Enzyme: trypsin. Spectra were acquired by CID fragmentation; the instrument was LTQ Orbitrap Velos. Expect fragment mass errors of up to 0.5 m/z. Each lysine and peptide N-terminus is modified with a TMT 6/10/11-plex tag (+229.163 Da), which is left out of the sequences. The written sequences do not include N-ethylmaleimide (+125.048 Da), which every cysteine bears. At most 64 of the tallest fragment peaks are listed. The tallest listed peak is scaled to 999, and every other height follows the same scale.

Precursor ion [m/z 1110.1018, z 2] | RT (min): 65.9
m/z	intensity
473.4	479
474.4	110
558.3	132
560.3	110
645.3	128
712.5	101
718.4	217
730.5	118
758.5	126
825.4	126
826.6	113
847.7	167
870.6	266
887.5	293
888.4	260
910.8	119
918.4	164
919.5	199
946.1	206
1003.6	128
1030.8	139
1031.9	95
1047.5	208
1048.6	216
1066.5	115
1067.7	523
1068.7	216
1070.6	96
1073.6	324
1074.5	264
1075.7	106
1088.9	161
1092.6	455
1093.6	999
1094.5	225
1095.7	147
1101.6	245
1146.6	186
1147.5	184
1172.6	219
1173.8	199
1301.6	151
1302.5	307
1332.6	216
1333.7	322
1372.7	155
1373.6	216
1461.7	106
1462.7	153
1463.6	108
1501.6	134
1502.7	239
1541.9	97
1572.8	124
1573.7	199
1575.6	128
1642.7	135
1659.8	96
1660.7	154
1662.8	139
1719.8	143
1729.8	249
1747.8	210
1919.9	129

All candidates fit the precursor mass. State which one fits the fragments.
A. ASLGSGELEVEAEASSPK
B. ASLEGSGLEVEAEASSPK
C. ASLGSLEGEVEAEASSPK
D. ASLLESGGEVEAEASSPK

ASLGSLEGEVEAEASSPK, choice C.

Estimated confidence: 0.99
Assignments: 473.4 y_2 or a_3; 558.3 b_4; 560.3 y_3; 645.3 b_5; 718.4 y_5; 730.5 a_6; 758.5 b_6; 887.5 b_7; 918.4 y_7; 1047.5 y_8; 1073.6 b_9; 1074.5 b_9+i; 1146.6 y_9; 1172.6 b_10; 1301.6 b_11; 1332.6 y_11; 1372.7 b_12; 1461.7 y_12; 1572.8 b_14; 1659.8 b_15